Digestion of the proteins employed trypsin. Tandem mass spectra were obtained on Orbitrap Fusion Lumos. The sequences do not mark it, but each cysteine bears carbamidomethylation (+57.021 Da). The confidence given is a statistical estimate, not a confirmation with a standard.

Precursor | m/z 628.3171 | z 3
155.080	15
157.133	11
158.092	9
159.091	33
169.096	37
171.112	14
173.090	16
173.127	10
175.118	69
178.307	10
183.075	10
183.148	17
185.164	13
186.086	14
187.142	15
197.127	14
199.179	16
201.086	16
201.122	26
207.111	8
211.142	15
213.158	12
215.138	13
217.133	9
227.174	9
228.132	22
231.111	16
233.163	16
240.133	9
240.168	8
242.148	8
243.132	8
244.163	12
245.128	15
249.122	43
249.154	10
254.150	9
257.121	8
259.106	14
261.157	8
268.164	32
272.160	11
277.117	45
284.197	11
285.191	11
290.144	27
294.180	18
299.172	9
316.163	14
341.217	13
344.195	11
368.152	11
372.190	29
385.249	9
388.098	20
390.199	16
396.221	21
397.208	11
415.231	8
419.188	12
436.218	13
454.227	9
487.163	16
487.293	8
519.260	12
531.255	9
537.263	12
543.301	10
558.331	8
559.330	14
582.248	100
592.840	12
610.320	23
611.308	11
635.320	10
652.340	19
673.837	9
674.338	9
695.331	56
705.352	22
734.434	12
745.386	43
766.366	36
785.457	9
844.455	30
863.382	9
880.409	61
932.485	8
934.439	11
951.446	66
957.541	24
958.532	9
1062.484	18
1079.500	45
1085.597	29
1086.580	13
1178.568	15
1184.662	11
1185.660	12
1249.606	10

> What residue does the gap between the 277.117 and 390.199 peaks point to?
The distance between the peaks is 113.082, which fits the residue mass of leucine or isoleucine (L/I), 113.084.

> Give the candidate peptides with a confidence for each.
EFIFPAVQANAIYEDR [99%]

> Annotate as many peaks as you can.
y1-17 158.09
internal PA 169.10
internal AV 171.11
y1 175.12
internal AN 186.09
internal FP-28 217.13
internal VQ 228.13
internal FI-28 233.16
internal FP 245.13
a2 249.12
internal ANA 257.12
b2-18 259.11
internal FI 261.16
internal PAV 268.16
b2 277.12
y2 290.14
internal AVQ 299.17
internal FPA 316.16
b3-18 372.19
b3 390.20
internal PAVQ 396.22
internal FPAV 415.23
y3 419.19
b4-18 519.26
y9-18^2 531.26
b4 537.26
y4 582.25
y12^2 673.84
y12^2 iso1 674.34
y5 695.33
b6 705.35
y6 766.37
y7-17 863.38
y7 880.41
b8 932.49
y8 951.45
y9-17 1062.48
y9 1079.50
y10 1178.57
y11 1249.61
Another precursor seems to contribute: ASIDAFDNFDNIALAQR/3 at m/z 627.64, with b3 272.16, y4 487.29, y5 558.33, y7 785.46